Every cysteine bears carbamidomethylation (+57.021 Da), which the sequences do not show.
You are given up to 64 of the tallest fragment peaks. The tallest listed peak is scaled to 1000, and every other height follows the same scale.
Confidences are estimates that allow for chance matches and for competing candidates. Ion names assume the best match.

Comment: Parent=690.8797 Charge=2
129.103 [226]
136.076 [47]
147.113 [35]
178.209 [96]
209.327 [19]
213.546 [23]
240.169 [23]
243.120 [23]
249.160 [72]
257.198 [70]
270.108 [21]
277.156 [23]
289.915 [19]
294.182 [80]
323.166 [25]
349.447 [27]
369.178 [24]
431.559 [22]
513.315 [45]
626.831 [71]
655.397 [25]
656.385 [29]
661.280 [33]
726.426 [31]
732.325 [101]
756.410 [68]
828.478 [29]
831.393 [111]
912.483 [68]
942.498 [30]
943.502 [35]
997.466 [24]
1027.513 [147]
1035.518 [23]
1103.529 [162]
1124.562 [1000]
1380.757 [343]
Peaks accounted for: 129.103 = y1-H2O+; 136.076 = Imm-Y; 147.113 = y1+; 240.169 = b2-NH3+; 257.198 = b2+; 270.108 = PN[+0.9840]G internal; 277.156 = y2-NH3+; 294.182 = y2+; 369.178 = PN[+0.9840]GV internal; 626.831 = y11++; 661.280 = PN[+0.9840]GVYE internal; 912.483 = y8+; 1027.513 = y9+; 1124.562 = y10+; 1380.757 = prec+
Possible sequences: {"KKPN[+0.9840]GVYEAVFK": "secure, 98%"}
Modifications: deamidation on N4
Molecular formula: C65H101N15O18
Mass error: -0.0 ppm
Matched intensity: 68%
Bond coverage: 6 of 11
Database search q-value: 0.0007
From protein: Dolichyl-diphosphooligosaccharide--protein glycosyltransferase 48 kDa subunit (LOC113504454, A0A7E5WQV8)
Protein positions: 345-356
Organism: Trichoplusia ni
Precursor neutral mass: 1379.745 Da
Order not shown by the fragments: G5-V10

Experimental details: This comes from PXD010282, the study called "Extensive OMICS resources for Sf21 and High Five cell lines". The study covers Spodoptera frugiperda and Trichoplusia ni. Conditions of this sample: strain: High Five; material: cells; extract: tryptic peptides, high pH reversed-phase prefractionated; method: MaxQuant Andromeda peak list, HCD FTMS. The proteins had been digested by trypsin. Peaks come from MaxQuant's processed lists, in which most multiply charged fragments are given as 1+.